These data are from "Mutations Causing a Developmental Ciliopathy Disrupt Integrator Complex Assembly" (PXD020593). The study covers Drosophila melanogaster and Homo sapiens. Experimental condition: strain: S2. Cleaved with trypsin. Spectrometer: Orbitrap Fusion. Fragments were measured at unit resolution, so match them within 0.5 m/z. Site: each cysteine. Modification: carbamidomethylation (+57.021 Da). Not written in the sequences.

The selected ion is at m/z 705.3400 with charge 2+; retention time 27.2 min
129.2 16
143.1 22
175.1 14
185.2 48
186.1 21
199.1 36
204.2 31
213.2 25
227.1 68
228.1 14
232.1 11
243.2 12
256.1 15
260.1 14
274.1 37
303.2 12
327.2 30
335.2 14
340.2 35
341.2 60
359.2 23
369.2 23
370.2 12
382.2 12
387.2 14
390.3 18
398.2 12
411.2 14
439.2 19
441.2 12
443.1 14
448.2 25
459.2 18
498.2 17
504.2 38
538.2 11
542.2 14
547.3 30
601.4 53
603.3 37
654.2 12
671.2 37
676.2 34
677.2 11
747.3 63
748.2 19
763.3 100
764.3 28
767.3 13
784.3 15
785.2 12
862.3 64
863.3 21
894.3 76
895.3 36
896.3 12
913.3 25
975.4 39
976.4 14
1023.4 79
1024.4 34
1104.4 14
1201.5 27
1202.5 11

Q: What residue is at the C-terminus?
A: Residue: arginine (R).

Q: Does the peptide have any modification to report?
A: No, none.

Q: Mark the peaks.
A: y1 (175.1), b3-H2O (256.1), b3 (274.1), y2 (335.2), a4 (359.2), b4-H2O (369.2), b4 (387.2), y3 (448.2), b5-H2O (498.2), y4 (547.3), y5 (676.2), y5 isotope (677.2), y6 (747.3), y6 isotope (748.2), b8 (863.3), y7 (894.3), y7 isotope (895.3), y8 (1023.4), y8 isotope (1024.4)

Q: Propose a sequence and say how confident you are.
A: ESGIEFAEVLCR (confidence 99%)

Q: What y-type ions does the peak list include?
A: y1, y2, y3, y4, y5, y6, y7 and y8.

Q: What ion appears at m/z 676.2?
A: You are looking at y5 at m/z 676.2, which corresponds to the last 5 residues (EVLCR), charge 1+.

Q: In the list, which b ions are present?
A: b3, b4 and b8.